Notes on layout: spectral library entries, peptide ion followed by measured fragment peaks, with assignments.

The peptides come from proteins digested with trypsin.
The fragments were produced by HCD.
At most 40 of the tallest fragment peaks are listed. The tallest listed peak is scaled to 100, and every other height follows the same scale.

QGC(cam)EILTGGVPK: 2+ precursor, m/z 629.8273
129.102	10 (y1-H2O)
147.113	11 (y1)
157.097	9
173.128	11
178.319	18
200.139	13
201.123	13
226.155	9 (y2-H2O)
240.134	25
244.165	74 (y2)
258.145	19
290.080	11 (int C(cam)E)
311.208	19
329.091	33 (b3-NH3)
339.202	11
341.182	14
400.729	11
412.255	9
422.240	8
440.250	10 (y5-NH3)
457.277	15 (y5)
458.134	32 (b4-NH3)
542.305	13
555.277	8
558.324	29 (y6)
571.218	12 (b5-NH3)
586.368	10
588.371	9
620.821	50 (precursor-H2O^2)
671.408	45 (y7)
784.492	17 (y8)
800.451	100
898.408	15 (b9-H2O)
901.498	60
913.534	14 (y9)
997.476	20 (b10-H2O)
1000.566	12
1032.494	19
1130.584	8 (y11)
1158.634	9
Assignment confidence: 99%

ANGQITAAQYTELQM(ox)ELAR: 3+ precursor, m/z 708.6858
175.119	40 (y1)
180.102	61
186.087	36 (b2)
243.109	20 (b3)
246.156	44 (y2)
261.126	46
278.113	34
354.141	25 (b4-NH3)
359.240	19 (y3)
488.282	33 (y4)
544.320	20
569.309	20
571.319	30 (y5-CH4SO)
626.823	24
635.317	63 (y5)
643.388	19
656.335	22 (b7)
683.363	30
699.377	57 (y6-CH4SO)
748.884	38
763.376	100 (y6)
780.446	30
804.403	37
812.461	45 (y7-CH4SO)
812.913	36
851.483	23
855.431	31 (b9)
868.432	29 (y15-H2O^2)
876.459	80 (y7)
933.484	42
941.503	39 (y8-CH4SO)
1005.501	62 (y8)
1042.551	39 (y9-CH4SO)
1066.573	24
1106.549	65 (y9)
1137.606	36
1138.604	44
1205.614	25 (y10-CH4SO)
1252.632	37
1269.612	41 (y10)
Assignment confidence: 99%